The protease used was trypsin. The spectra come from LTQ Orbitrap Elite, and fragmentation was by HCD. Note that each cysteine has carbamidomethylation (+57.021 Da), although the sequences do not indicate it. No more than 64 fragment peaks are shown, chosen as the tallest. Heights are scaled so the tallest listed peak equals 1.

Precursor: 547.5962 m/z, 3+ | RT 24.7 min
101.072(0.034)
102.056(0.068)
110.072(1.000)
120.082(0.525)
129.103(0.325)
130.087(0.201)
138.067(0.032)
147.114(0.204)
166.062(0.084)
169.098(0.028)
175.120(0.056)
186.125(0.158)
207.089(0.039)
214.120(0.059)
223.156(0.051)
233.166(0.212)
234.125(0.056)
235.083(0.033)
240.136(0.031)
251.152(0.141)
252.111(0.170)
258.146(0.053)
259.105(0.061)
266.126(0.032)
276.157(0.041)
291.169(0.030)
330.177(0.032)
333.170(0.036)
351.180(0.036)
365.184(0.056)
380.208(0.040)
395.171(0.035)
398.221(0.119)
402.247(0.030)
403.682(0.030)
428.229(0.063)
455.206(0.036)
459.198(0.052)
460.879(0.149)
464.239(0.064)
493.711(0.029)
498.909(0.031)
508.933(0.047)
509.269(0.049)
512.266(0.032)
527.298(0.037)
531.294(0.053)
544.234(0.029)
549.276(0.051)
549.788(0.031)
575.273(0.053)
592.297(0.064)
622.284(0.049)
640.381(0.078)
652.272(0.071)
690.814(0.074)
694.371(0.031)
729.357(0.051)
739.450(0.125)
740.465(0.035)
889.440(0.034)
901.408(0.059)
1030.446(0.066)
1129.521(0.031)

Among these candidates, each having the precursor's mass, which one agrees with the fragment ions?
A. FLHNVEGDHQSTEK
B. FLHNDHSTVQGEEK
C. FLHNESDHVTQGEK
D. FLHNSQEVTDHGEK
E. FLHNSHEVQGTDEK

(A)
b and y ions with a match: 13 for A, 7 for B, 7 for C, 7 for D and 8 for E.

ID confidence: very strong, 99%
Labelled peaks:
101.07  immonium Q
102.06  immonium E
110.07  immonium H
120.08  immonium F
129.10  y1-H2O
130.09  y1-NH3
147.11  y1
186.13  internal NV-CO
214.12  internal NV
223.16  internal LH-CO
233.17  a2
251.15  internal LH
252.11  internal HN
258.15  y2-H2O
266.13  internal HQ
276.16  y2
351.18  internal HNV
365.18  y6²⁺
380.21  b3-H2O
398.22  b3
460.88  y12³⁺
464.24  y4
512.27  b4
575.27  y5-NH3
592.30  y5
622.28  y11²⁺
690.81  y12²⁺
729.36  y6
901.41  y8
1030.45  y9
1129.52  y10